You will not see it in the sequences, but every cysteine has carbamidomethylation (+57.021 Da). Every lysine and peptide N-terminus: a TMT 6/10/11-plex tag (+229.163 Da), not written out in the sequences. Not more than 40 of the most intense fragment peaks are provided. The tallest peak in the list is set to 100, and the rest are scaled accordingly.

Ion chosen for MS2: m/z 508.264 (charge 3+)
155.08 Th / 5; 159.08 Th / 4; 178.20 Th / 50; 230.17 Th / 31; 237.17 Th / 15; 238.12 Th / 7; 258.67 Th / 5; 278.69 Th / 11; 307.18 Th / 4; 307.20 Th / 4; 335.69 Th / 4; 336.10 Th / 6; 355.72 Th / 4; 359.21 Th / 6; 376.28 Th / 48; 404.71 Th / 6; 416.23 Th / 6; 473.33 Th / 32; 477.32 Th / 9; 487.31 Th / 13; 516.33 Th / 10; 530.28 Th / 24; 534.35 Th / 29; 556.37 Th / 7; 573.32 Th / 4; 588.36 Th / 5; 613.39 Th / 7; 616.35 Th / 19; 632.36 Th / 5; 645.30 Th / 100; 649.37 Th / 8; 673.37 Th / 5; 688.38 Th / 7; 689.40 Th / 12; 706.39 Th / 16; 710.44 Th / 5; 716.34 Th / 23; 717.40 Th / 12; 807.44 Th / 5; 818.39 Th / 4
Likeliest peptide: EGNDATGDGTK, almost certain, 99%
Molecular formula: C56[13C]8H105N15[15N]2O25 | Calculated mass: 1521.7677 Da | Share of listed intensity explained: 57% | Bond coverage: 10 of 10 | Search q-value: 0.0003 | Protein match: Asparagine--tRNA ligase, cytoplasmic (Nars1, Q8BP47) | Location: 23-33 | Taxon: Mus musculus | Observed mass: 1521.770 Da | Stretches of unproven order: none
Peaks accounted for: internal TG at 159.08, whole tag at 230.17, y3-H2O++ at 258.67, b1 at 359.21, y1 at 376.28, b2 at 416.23, y2 at 477.32, y3-H2O at 516.33, b3 at 530.28, y3 at 534.35, b4 at 645.30, y4 at 649.37, y5-H2O at 688.38, y5 at 706.39, b5 at 716.34, y6 at 807.44

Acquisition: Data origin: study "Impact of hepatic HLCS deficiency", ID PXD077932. organism=Mus musculus. Recorded for this sample: run type: fraction series; material: liver; genotype: Hlcs floxed; time: 24 h fasted; tmt mix: eGFP-injected control and iCre-injected Hlcs liver knockout; fraction: 4. For digestion, trypsin was used. The spectra come from Orbitrap Fusion Lumos, and fragmentation was by HCD.